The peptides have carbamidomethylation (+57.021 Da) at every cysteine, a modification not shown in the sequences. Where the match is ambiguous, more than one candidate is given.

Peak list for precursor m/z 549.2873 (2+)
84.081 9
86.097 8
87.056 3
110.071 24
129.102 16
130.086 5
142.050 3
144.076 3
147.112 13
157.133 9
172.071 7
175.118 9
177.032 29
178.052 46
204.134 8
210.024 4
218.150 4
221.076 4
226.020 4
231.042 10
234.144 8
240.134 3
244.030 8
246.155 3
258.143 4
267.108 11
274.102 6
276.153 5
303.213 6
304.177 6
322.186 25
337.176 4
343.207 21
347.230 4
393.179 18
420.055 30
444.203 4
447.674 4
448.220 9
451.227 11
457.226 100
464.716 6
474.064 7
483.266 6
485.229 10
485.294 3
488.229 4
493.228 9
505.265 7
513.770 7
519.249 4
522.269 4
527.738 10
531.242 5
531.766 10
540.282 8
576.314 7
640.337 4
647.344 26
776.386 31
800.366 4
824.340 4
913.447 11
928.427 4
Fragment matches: {"84.081": "imm K-NH3", "86.097": "imm L/I", "110.071": "imm H", "129.102": "y1-H2O", "130.086": "y1-NH3", "147.112": "y1", "157.133": "a2", "267.108": "internal-HE", "274.102": "internal-ASD", "303.213": "y2", "304.177": "b3-H2O", "322.186": "b3", "448.220": "y8-H2O++", "451.227": "b4", "457.226": "y8++", "505.265": "y4", "513.770": "y9++", "522.269": "b5", "540.282": "p-H2O++", "647.344": "y6", "776.386": "y7", "913.447": "y8"}
Assignment: AIHEAASDRK
Estimated confidence: 99%
PTMs: none; Chemical formula: C45H76N16O16; Calculated mass: 1096.5625 Da; Matched intensity: 50%; Precursor neutral mass: 1096.560 Da; Order not shown by the fragments: S7-D8

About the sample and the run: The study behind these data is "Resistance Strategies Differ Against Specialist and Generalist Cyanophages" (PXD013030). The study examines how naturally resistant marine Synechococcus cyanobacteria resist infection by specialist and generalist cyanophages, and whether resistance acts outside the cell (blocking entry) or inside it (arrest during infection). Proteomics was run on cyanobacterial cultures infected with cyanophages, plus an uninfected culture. Recorded for this sample: organism: Synechococcus; treatment: cyanophage infection. The proteins had been digested by trypsin. These are HCD spectra acquired on Q Exactive.